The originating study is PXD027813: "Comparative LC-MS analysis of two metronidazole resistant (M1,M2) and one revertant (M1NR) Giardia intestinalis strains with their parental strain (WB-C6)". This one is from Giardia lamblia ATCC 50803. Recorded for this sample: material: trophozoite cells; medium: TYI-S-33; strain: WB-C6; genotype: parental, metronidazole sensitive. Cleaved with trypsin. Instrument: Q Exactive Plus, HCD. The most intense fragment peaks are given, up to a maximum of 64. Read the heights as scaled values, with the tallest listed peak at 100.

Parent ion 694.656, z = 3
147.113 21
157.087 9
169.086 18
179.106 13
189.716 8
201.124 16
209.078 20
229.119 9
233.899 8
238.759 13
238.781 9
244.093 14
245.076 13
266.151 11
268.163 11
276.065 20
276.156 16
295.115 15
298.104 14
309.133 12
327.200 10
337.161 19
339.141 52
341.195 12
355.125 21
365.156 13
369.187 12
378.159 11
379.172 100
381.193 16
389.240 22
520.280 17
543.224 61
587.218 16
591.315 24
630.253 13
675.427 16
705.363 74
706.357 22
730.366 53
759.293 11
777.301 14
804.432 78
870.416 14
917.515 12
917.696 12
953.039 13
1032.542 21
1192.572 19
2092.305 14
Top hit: EDAGYSPGLC(+57.02)DLVNAMLEK 0.99
PTMs: carbamidomethylation on C10
Formula: C88H140N22O32S2
Bonds covered: 13 of 18
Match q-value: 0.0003
Residues the ladder does not order: E1-D2, A3-S6, P7-G8
Annotated peaks: 147.113 -> y1 | 276.156 -> y2 | 389.240 -> y3 | 520.280 -> y4 | 591.315 -> y5 | 705.363 -> y6 | 804.432 -> y7 | 917.515 -> y8 | 1032.542 -> y9 | 1192.572 -> y10 | 730.366 -> y13++ | 245.076 -> b2 | 777.301 -> b8 | 298.104 -> b3-H2O | 355.125 -> b4-H2O | 759.293 -> b8-H2O | 201.124 -> internal DL-CO | 229.119 -> internal DL | 244.093 -> internal DAG | 276.065 -> internal C(+57.02)D | 327.200 -> internal LVN | 543.224 -> internal PGLC(+57.02)D